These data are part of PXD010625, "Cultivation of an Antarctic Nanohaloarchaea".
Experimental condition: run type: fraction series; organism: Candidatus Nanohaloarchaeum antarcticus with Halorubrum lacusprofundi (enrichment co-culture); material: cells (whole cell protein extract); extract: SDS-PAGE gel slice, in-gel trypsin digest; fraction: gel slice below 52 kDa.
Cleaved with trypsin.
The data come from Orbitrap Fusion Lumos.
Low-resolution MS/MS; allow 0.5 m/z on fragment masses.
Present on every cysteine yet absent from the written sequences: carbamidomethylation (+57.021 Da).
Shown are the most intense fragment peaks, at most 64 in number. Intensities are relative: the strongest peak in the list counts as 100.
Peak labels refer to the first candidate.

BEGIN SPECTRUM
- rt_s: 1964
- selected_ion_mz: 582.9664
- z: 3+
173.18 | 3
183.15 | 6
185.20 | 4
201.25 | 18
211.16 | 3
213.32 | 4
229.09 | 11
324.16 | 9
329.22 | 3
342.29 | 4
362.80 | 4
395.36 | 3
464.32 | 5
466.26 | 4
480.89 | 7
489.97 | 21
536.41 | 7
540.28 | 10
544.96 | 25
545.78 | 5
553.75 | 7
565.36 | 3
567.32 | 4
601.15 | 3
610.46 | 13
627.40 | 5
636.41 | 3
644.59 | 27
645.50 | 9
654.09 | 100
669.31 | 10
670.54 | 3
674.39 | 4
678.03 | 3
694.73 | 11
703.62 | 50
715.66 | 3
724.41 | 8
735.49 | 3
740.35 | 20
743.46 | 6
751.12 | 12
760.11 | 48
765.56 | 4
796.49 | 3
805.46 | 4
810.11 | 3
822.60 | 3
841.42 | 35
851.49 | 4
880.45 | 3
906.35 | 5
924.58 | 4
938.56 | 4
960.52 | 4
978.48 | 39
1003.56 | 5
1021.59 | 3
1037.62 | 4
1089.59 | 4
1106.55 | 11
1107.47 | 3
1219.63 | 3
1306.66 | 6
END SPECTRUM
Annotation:
a2	201.25
b2-H2O	211.16
b2	229.09
b3-H2O	324.16
b3	342.29
y8²⁺	489.97
y4	540.28
y9-H2O²⁺	544.96
y9²⁺	553.75
y10²⁺	610.46
y11²⁺	654.09
y5	669.31
y12²⁺	703.62
y6	740.35
y13-H2O²⁺	751.12
y13²⁺	760.11
y7	841.42
y8	978.48
y9	1106.55
y9 M+1	1107.47
y10	1219.63
y11	1306.66
Top hit: EVLVSLQHTAEYAMR
Probability: 99%
Theoretical neutral mass: 1745.8771 Da
Cleavages seen: 10 of 14
Observed mass: 1745.877 Da
Residues the ladder does not order: E1-V2, Y12-R15